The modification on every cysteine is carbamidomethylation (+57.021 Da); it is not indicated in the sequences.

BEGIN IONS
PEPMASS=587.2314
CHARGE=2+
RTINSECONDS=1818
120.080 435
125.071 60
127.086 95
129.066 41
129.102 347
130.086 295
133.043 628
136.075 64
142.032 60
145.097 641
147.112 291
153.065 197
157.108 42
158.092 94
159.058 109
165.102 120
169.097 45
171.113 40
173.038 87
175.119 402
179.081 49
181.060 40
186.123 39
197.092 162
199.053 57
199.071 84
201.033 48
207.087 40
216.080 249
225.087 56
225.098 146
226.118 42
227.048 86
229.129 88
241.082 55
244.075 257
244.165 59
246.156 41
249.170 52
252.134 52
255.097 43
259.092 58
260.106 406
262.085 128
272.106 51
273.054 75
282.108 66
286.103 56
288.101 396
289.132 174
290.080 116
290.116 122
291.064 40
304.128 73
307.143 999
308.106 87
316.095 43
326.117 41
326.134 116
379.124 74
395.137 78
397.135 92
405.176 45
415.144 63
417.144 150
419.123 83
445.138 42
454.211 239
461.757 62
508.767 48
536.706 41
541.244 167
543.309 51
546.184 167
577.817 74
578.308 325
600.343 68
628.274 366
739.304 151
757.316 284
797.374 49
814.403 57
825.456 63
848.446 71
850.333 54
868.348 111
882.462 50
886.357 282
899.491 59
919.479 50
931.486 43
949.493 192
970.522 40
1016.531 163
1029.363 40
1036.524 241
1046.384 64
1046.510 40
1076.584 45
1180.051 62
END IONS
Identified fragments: 147.112 [y1], 307.143 [y2], 454.211 [y3], 541.244 [y4], 628.274 [y5], 757.316 [y6], 886.357 [y7], 1046.384 [y8], 288.101 [b2], 417.144 [b3], 546.184 [b4], 129.102 [y1-H2O], 130.086 [y1-NH3], 289.132 [y2-H2O], 290.116 [y2-NH3], 739.304 [y6-H2O], 868.348 [y7-H2O], 1029.363 [y8-NH3], 260.106 [a2], 395.137 [SFC internal], 419.123 [CEE internal], 120.080 [imm(F)], 133.043 [imm(C(cam))]
Candidates:
  (+26)-TCEESSFCK: fairly high, 90%
PTMs: an acetaldehyde adduct on the N-terminus; Theoretical neutral mass: 1172.4478 Da; Error: +0.4 ppm; Intensity explained: 47%; Bonds covered: 8 of 8; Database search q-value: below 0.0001; From protein: Neutral alpha-glucosidase AB (GANAB, Q14697); Precursor neutral mass: 1172.448 Da; Residues the ladder does not order: none

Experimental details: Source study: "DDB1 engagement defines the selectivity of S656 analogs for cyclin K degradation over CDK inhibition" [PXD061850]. Material from Homo sapiens was analysed. OCI-AML5 cells treated with DMSO or 8 µM S656 for 5 h, lysed in Triton X-100 buffer, trypsin digested; Q Exactive HF with FAIMS stepping six compensation voltages, m/z 540-661 window; PEAKS X Pro and DEP analysis. The sample was digested using trypsin. Spectra were acquired by HCD fragmentation; the instrument was Q Exactive HF.